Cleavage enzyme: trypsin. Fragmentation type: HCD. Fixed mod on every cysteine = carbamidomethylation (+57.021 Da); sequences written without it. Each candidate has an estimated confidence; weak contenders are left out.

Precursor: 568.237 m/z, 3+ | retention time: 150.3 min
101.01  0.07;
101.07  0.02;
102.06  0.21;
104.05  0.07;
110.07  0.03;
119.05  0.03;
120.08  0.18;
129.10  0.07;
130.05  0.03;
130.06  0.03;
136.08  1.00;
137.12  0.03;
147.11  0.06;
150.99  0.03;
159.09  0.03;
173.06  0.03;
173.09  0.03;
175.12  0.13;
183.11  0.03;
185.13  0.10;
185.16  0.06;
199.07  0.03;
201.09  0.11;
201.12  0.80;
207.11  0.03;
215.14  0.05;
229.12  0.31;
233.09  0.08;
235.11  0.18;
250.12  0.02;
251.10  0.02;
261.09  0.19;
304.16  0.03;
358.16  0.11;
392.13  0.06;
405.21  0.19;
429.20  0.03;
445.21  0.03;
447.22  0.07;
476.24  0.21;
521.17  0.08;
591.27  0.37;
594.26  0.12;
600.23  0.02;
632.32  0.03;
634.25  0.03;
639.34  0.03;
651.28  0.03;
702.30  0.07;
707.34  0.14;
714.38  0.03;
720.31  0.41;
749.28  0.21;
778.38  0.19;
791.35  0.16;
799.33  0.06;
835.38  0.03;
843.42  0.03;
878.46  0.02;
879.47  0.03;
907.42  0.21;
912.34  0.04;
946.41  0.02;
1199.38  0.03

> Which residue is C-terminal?
Arginine, R.

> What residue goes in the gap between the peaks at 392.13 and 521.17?
The observed gap, 129.04, agrees with the residue mass of glutamate (E), 129.04.

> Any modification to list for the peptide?
No, nothing to report.

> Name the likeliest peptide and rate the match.
MEMELDYAEDATER
Confidence in the match: 99%

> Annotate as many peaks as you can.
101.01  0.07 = ?;
101.07  0.02 = ?;
102.06  0.21 = Imm-E;
104.05  0.07 = Imm-M;
110.07  0.03 = ?;
119.05  0.03 = ?;
120.08  0.18 = ?;
129.10  0.07 = ?;
130.05  0.03 = ?;
130.06  0.03 = ?;
136.08  1.00 = Imm-Y;
137.12  0.03 = ?;
147.11  0.06 = ?;
150.99  0.03 = ?;
159.09  0.03 = ?;
173.06  0.03 = ?;
173.09  0.03 = internal-AT;
175.12  0.13 = y(1);
183.11  0.03 = ?;
185.13  0.10 = ?;
185.16  0.06 = ?;
199.07  0.03 = ?;
201.09  0.11 = internal-AE;
201.12  0.80 = internal-LD-CO;
207.11  0.03 = internal-YA-CO;
215.14  0.05 = ?;
229.12  0.31 = internal-LD;
233.09  0.08 = a(2);
235.11  0.18 = internal-YA;
250.12  0.02 = ?;
251.10  0.02 = ?;
261.09  0.19 = b(2);
304.16  0.03 = y(2);
358.16  0.11 = internal-ELD;
392.13  0.06 = b(3);
405.21  0.19 = y(3);
429.20  0.03 = ?;
445.21  0.03 = ?;
447.22  0.07 = ?;
476.24  0.21 = y(4);
521.17  0.08 = b(4);
591.27  0.37 = y(5);
594.26  0.12 = ?;
600.23  0.02 = ?;
632.32  0.03 = ?;
634.25  0.03 = b(5);
639.34  0.03 = ?;
651.28  0.03 = ?;
702.30  0.07 = y(6)-H2O;
707.34  0.14 = ?;
714.38  0.03 = ?;
720.31  0.41 = y(6);
749.28  0.21 = b(6);
778.38  0.19 = ?;
791.35  0.16 = y(7);
799.33  0.06 = ?;
835.38  0.03 = ?;
843.42  0.03 = ?;
878.46  0.02 = ?;
879.47  0.03 = ?;
907.42  0.21 = ?;
912.34  0.04 = b(7);
946.41  0.02 = ?;
1199.38  0.03 = ?

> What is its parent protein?
G patch domain-containing protein 8 (GPATCH8, Q9UKJ3), residues 84 to 97.

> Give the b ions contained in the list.
b2, b3, b4, b5, b6 and b7.